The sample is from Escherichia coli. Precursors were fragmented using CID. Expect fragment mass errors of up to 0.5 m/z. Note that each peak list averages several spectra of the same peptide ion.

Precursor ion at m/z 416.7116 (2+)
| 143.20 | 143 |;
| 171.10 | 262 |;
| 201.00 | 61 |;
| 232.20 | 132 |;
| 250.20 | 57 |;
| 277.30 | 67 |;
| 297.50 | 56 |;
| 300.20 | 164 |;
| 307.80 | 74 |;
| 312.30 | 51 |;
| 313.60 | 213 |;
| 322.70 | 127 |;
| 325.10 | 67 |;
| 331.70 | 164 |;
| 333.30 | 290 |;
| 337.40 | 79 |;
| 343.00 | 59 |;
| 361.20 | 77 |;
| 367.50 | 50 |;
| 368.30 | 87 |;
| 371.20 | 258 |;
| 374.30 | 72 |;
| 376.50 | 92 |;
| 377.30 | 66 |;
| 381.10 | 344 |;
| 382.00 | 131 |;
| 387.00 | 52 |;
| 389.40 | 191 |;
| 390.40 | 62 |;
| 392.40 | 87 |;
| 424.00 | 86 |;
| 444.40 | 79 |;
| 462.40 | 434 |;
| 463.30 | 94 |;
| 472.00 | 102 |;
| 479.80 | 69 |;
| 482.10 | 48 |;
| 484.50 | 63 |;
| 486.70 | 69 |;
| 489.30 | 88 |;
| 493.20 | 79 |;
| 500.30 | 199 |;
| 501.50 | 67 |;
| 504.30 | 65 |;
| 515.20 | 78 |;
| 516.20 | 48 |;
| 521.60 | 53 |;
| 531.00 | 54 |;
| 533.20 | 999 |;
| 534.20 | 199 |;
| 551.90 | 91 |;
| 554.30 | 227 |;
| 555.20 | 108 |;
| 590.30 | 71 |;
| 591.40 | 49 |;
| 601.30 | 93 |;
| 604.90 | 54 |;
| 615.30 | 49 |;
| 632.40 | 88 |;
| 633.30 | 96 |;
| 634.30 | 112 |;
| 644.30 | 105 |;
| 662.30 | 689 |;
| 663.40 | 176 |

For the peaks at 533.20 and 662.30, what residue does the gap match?
The residue mass of glutamate (E) is 129.04, which matches the gap of 129.10.

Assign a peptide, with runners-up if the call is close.
GLEAETGR (confidence 0.99)

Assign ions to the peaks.
143.20 = a2; 171.10 = b2; 232.20 = y2; 300.20 = b3; 331.70 = y6^2; 333.30 = y3; 371.20 = b4; 462.40 = y4; 463.30 = y4 iso1; 500.30 = b5; 515.20 = y5-H2O; 533.20 = y5; 534.20 = y5 iso1; 601.30 = b6; 644.30 = y6-H2O; 662.30 = y6; 663.40 = y6 iso1

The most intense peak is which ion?
m/z 533.20, ion y5, the last 5 residues (AETGR), charge 1+.